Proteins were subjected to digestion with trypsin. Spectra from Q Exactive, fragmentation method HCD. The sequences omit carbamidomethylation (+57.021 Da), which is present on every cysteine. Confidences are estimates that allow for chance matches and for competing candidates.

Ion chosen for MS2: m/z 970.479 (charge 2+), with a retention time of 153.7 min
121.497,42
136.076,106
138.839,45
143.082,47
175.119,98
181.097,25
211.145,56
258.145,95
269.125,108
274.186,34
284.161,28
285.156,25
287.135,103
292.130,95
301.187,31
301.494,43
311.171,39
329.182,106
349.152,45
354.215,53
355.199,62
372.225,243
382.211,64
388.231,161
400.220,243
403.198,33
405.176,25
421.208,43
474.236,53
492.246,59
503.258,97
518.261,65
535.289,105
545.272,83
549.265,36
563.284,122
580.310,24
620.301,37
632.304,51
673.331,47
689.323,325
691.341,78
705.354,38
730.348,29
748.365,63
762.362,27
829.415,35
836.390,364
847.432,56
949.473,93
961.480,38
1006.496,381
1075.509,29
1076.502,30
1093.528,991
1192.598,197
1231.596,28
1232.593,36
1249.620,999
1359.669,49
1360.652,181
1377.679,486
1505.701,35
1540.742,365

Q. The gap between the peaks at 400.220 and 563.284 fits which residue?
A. Gap of 163.064 observed, consistent with residue mass 163.063 for tyrosine (Y).

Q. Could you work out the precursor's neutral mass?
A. Applying (m/z − 1.00728) × 2 yields 1938.943 Da.

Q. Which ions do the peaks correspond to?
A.
175.119  y1 +R
274.186  y2 +V
388.231  y3 +N
503.258  y4 +D
632.304  y5 +E
689.323  y6 +G
836.390  y7 +F
949.473  y8 +L
1006.496  y9 +G
1093.528  y10 +S
1192.598  y11 +V
1249.620  y12 +G
1377.679  y13 +Q
1540.742  y14 +Y
143.082  b2 +AA
287.135  b4 +SG
400.220  b5 +L
563.284  b6 +Y
691.341  b7 +Q
748.365  b8 +G
847.432  b9 +V
1075.509  y10-H2O
1076.502  y10-NH3
1232.593  y12-NH3
1359.669  y13-H2O
1360.652  y13-NH3
762.362  y14-NH3^2
269.125  b4-H2O
382.211  b5-H2O
545.272  b6-H2O
673.331  b7-H2O
730.348  b8-H2O
829.415  b9-H2O
372.225  a5
535.289  a6
961.480  precursor-H2O^2
258.145  int. SGL
285.156  int. QGV
292.130  int. YQ
329.182  int. ASGL
349.152  int. YQG
421.208  int. SGLY
136.076  imm Y

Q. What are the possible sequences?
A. AASGLYQGVSGLFGEDNVR 99%

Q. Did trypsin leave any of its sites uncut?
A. There are none.

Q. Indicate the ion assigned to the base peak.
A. Ion y12 is the peak at m/z 1249.620: the last 12 residues (GVSGLFGEDNVR), charge 1+.